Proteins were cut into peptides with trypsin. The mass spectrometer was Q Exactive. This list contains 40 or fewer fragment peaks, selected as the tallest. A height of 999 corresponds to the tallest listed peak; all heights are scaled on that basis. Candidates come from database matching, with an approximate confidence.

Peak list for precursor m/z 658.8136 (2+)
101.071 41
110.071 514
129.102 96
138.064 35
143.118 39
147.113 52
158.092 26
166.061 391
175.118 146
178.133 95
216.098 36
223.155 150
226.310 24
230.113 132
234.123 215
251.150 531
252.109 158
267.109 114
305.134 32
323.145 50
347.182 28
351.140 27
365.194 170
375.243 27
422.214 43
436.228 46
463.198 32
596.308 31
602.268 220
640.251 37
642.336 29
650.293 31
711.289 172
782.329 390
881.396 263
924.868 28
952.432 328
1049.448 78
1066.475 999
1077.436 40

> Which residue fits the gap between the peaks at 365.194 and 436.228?
The gap is 71.034, which matches alanine (A), residue mass 71.037.

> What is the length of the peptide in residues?
Residues: 12.

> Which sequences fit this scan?
IHNAVAAC[Carbamidomethyl]SSMR
Certainty: very strong
Could also be: none

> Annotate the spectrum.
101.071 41 ?
110.071 514 imm. H
129.102 96 ?
138.064 35 ?
143.118 39 ?
147.113 52 ?
158.092 26 y1-NH3
166.061 391 ?
175.118 146 y1
178.133 95 ?
216.098 36 ?
223.155 150 a2
226.310 24 ?
230.113 132 ?
234.123 215 ?
251.150 531 b2
252.109 158 int HN
267.109 114 ?
305.134 32 ?
323.145 50 int HNA
347.182 28 b3-H2O
351.140 27 ?
365.194 170 b3
375.243 27 ?
422.214 43 int HNAV
436.228 46 b4
463.198 32 y4-NH3
596.308 31 ?
602.268 220 y11++
640.251 37 y5
642.336 29 ?
650.293 31 prec-NH3++
711.289 172 y6
782.329 390 y7
881.396 263 y8
924.868 28 ?
952.432 328 y9
1049.448 78 y10-NH3
1066.475 999 y10
1077.436 40 ?

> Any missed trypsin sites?
Zero missed sites.

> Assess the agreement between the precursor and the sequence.
That is an error of +0.1 ppm, since the calculated m/z is 658.8135.

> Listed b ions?
b2, b3 and b4.